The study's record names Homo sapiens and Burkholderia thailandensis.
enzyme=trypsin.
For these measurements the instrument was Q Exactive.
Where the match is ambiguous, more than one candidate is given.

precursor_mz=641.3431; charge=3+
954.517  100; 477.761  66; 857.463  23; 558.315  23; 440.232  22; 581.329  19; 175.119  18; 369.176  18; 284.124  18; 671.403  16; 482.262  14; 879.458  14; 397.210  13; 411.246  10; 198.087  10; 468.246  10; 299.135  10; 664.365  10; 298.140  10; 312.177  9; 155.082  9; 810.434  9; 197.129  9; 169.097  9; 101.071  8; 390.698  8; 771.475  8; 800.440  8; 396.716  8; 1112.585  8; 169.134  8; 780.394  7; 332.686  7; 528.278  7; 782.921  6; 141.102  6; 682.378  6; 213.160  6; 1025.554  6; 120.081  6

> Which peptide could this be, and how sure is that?
VPAEAITQSAPGELFVHR 98%

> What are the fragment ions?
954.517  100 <y8>; 477.761  66 <y8^2>; 857.463  23 <y7>; 558.315  23 <y4>; 440.232  22 <none>; 581.329  19 <b6>; 175.119  18 <y1>; 369.176  18 <internal PAEA>; 284.124  18 <internal PGE>; 671.403  16 <y5>; 482.262  14 <internal PAEAI>; 879.458  14 <b9-H2O>; 397.210  13 <b4>; 411.246  10 <y3>; 198.087  10 <none>; 468.246  10 <b5>; 299.135  10 <none>; 664.365  10 <b7-H2O>; 298.140  10 <internal PAE>; 312.177  9 <y2>; 155.082  9 <internal PG>; 810.434  9 <b8>; 197.129  9 <b2>; 169.097  9 <internal PA>; 101.071  8 <immonium Q>; 390.698  8 <none>; 771.475  8 <none>; 800.440  8 <y6>; 396.716  8 <none>; 1112.585  8 <y10>; 169.134  8 <a2>; 780.394  7 <none>; 332.686  7 <none>; 528.278  7 <none>; 782.921  6 <none>; 141.102  6 <internal PA-CO>; 682.378  6 <b7>; 213.160  6 <none>; 1025.554  6 <y9>; 120.081  6 <immonium F>

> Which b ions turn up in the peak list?
b2, b4, b5, b6, b7 and b8.

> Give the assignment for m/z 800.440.
The ion y6 gives the peak at m/z 800.440; it corresponds to the last 6 residues (ELFVHR), charge 1+.

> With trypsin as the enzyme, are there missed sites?
No missed cleavages.